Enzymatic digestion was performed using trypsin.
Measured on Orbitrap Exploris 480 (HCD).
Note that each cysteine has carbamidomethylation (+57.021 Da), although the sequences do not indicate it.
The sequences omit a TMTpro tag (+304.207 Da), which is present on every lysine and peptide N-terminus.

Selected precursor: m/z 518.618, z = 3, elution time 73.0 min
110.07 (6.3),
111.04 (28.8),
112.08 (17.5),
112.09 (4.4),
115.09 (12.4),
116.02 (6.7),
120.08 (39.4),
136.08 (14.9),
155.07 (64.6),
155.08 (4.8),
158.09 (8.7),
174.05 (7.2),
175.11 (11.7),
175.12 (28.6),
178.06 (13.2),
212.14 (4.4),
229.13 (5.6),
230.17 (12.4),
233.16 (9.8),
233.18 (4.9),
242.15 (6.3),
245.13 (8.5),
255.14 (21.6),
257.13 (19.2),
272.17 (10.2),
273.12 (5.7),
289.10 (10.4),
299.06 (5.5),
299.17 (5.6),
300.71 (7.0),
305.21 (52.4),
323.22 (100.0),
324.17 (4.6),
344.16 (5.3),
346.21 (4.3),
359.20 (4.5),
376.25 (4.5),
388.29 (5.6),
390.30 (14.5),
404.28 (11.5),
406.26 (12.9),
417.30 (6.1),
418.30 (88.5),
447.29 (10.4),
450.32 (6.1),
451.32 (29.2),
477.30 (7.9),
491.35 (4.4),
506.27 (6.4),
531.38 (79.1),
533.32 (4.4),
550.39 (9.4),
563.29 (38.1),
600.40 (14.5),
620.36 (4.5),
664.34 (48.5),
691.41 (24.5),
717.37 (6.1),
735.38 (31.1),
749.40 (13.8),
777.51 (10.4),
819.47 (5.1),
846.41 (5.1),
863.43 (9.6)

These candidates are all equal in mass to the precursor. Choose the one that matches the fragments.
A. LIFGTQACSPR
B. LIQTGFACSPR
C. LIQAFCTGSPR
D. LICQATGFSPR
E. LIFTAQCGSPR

D - LICQATGFSPR.

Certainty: very strong, 99%
Explained peaks: 112.09: imm. R-NH3, 120.08: imm. F, 158.09: y(1)-NH3, 175.12: y(1), 245.13: y(4)-NH3^2, 255.14: y(2)-NH3, 272.17: y(2), 289.10: internal-CQ, 305.21: whole tag, 359.20: y(3), 390.30: a(1), 418.30: b(1), 506.27: y(4), 531.38: b(2), 563.29: y(5), 664.34: y(6), 691.41: b(3), 717.37: y(7)-H2O, 735.38: y(7), 819.47: b(4), 846.41: y(8)-NH3, 863.43: y(8)